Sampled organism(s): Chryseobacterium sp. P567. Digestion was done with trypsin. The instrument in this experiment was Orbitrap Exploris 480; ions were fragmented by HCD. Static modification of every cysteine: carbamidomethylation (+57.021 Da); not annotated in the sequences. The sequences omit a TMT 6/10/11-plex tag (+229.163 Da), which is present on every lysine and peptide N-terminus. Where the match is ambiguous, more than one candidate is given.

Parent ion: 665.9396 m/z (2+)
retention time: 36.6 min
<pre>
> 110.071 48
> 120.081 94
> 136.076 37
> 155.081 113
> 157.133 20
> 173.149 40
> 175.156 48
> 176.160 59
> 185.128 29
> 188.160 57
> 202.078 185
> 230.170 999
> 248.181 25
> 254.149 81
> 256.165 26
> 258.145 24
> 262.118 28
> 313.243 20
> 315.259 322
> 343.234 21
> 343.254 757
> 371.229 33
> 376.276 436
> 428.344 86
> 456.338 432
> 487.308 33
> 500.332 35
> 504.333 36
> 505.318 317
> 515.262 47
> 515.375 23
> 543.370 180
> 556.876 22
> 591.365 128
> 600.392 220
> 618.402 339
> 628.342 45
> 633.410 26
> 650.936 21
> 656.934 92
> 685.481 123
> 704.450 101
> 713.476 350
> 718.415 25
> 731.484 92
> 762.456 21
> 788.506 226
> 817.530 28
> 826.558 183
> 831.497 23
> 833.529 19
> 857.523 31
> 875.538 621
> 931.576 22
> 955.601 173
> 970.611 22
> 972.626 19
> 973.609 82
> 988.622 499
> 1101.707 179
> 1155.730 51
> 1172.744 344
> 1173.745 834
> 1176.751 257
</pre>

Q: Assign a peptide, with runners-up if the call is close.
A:
1. LISGIIEK 0.99

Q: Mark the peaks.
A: whole tag 230.170 | b1 343.254 | y6 875.538 | y7 988.622 | y1 376.276 | b2 456.338 | b5 713.476 | y3 618.402 | a1 315.259 | y2 505.318 | y5 788.506 | b4 600.392 | b6 826.558 | b3 543.370 | b7 955.601 | a5 685.481 | y4 731.484 | precursor-H2O++ 656.934 | a2 428.344 | internal ISGI 371.229 | y2-H2O 487.308 | y6-H2O 857.523 | internal ISG 258.145 | a3 515.375 | y7-H2O 970.611

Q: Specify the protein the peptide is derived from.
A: TetR/AcrR family transcriptional regulator (EU348_00930, A0A411DHG6, Chryseobacterium indologenes), residues 132 to 139.